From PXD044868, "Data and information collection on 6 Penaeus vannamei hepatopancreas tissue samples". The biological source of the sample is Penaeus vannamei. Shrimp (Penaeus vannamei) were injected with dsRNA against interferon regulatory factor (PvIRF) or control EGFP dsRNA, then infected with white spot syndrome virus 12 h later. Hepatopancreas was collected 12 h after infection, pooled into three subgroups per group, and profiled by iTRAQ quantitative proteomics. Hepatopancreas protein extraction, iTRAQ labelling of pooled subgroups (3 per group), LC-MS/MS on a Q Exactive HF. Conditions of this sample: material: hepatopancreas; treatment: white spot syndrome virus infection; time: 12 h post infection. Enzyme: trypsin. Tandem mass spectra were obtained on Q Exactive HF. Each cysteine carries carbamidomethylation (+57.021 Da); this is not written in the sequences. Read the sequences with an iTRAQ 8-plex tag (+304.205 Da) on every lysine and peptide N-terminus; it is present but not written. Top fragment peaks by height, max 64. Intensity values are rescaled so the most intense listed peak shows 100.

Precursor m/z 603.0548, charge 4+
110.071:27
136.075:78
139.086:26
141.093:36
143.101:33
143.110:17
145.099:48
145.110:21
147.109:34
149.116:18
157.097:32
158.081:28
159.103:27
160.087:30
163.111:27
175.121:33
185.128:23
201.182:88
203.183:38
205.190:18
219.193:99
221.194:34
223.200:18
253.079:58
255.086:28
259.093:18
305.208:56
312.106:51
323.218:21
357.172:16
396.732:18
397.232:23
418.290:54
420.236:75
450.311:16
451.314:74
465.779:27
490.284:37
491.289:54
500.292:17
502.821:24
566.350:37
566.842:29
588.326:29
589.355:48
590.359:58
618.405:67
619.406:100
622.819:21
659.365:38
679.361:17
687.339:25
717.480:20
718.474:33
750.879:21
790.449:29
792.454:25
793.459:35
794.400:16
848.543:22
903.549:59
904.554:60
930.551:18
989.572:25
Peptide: DPAAYDVEMDNYNKR, probability 90%
Formula: C90[13C]14H161N27[15N]2O34S
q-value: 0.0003
Order not fixed by the main ion series: P2-A3, Y5-V7, M9-K14
Explained peaks:
110.071:27 [unassigned]
136.075:78 [Imm-Y]
139.086:26 [unassigned]
141.093:36 [unassigned]
143.101:33 [unassigned]
143.110:17 [unassigned]
145.099:48 [unassigned]
145.110:21 [unassigned]
147.109:34 [unassigned]
149.116:18 [unassigned]
157.097:32 [unassigned]
158.081:28 [unassigned]
159.103:27 [unassigned]
160.087:30 [unassigned]
163.111:27 [unassigned]
175.121:33 [y1]
185.128:23 [unassigned]
201.182:88 [unassigned]
203.183:38 [unassigned]
205.190:18 [unassigned]
219.193:99 [unassigned]
221.194:34 [unassigned]
223.200:18 [unassigned]
253.079:58 [unassigned]
255.086:28 [unassigned]
259.093:18 [unassigned]
305.208:56 [unassigned]
312.106:51 [unassigned]
323.218:21 [unassigned]
357.172:16 [unassigned]
396.732:18 [unassigned]
397.232:23 [unassigned]
418.290:54 [unassigned]
420.236:75 [b1]
450.311:16 [unassigned]
451.314:74 [unassigned]
465.779:27 [unassigned]
490.284:37 [unassigned]
491.289:54 [unassigned]
500.292:17 [unassigned]
502.821:24 [unassigned]
566.350:37 [unassigned]
566.842:29 [unassigned]
588.326:29 [b3]
589.355:48 [unassigned]
590.359:58 [unassigned]
618.405:67 [unassigned]
619.406:100 [unassigned]
622.819:21 [y7++]
659.365:38 [b4]
679.361:17 [unassigned]
687.339:25 [y8++]
717.480:20 [unassigned]
718.474:33 [unassigned]
750.879:21 [unassigned]
790.449:29 [unassigned]
792.454:25 [unassigned]
793.459:35 [unassigned]
794.400:16 [unassigned]
848.543:22 [unassigned]
903.549:59 [unassigned]
904.554:60 [unassigned]
930.551:18 [unassigned]
989.572:25 [unassigned]